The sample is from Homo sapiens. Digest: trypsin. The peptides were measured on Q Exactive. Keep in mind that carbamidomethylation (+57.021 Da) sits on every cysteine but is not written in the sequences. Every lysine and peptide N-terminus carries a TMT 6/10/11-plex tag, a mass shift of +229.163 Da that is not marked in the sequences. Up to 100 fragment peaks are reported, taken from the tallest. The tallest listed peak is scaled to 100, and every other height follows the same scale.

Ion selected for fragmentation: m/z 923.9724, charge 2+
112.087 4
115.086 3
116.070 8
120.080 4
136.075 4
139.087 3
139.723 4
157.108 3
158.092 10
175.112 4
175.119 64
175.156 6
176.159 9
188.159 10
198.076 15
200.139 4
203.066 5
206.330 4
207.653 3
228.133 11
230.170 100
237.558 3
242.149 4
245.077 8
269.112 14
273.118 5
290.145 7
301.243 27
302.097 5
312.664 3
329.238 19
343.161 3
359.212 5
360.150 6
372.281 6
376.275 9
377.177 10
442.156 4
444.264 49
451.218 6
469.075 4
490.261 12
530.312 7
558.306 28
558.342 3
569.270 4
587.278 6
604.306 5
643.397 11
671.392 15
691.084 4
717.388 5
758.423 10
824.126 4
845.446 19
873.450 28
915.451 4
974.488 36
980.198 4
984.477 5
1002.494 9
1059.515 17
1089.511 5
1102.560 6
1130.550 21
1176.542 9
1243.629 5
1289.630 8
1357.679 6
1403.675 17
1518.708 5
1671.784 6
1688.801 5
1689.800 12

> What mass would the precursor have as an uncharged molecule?
Multiplying (m/z − 1.00728) by 2 gives a neutral mass of 1845.930 Da.

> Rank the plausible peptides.
1. VDNLSDEGALNISDR, secure, 99%

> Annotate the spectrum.
175.119  y1
290.145  y2
377.177  y3
490.261  y4
604.306  y5
717.388  y6
845.446  y8
974.488  y9
1089.511  y10
1176.542  y11
1289.630  y12
1403.675  y13
1518.708  y14
329.238  b1
444.264  b2
558.306  b3
671.392  b4
758.423  b5
873.450  b6
1002.494  b7
1059.515  b8
1130.550  b9
1243.629  b10
1357.679  b11
157.108  y1-H2O
158.092  y1-NH3
273.118  y2-NH3
360.150  y3-NH3
587.278  y5-NH3
984.477  b7-H2O
301.243  a1
530.312  a3
643.397  a4
1102.560  a9
915.451  precursor-NH3²⁺
200.139  int(NL-CO)
203.066  int(SD)
228.133  int(NL)
242.149  int(GAL)
245.077  int(DE)
302.097  int(DEG)
343.161  int(DNL)
112.087  imm R-NH3
230.170  whole tag

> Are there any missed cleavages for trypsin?
None present.

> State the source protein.
Protein transport protein Sec24A (SEC24A, O95486), residues 949 to 963.

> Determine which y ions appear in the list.
y1, y2, y3, y4, y5, y6, y8, y9, y10, y11, y12, y13 and y14.